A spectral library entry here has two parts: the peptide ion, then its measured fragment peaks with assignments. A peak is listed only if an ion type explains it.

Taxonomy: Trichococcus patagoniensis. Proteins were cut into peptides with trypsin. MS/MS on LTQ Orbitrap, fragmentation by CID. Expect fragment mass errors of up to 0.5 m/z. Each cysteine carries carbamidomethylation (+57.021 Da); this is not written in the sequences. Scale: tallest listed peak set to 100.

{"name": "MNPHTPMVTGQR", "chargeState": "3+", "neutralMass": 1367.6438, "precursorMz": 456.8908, "mz": [175.1,360.2,394.7,461.2,553.2,560.3,562.2,581.3,619.2,788.3,889.4], "RelativeIntensity": [11,12,8,19,43,8,100,4,37,4,4], "annotation": ["y1","y3","y7^2+","y4","a5 or y10-H2O^2+","y5","y10^2+","b5","y11^2+","y7","y8"]}
Confidence in the match: 0.99

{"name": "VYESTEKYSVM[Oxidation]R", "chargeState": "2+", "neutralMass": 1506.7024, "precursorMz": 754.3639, "mz": [508.2,558.7,623.3,671.1,691.1,704.7,799.2,800.3,928.4,929.3,1000.3,1029.4,1116.2,1117.4,1245.5], "RelativeIntensity": [53,71,84,100,19,59,70,19,37,11,45,35,58,13,28], "annotation": ["y4","y9^2+","y10^2+","y5","b6-H2O","y11^2+","y6","y6 isotope","y7","y7 isotope","b8","y8","y9","y9 isotope","y10"]}
Confidence in the match: 0.99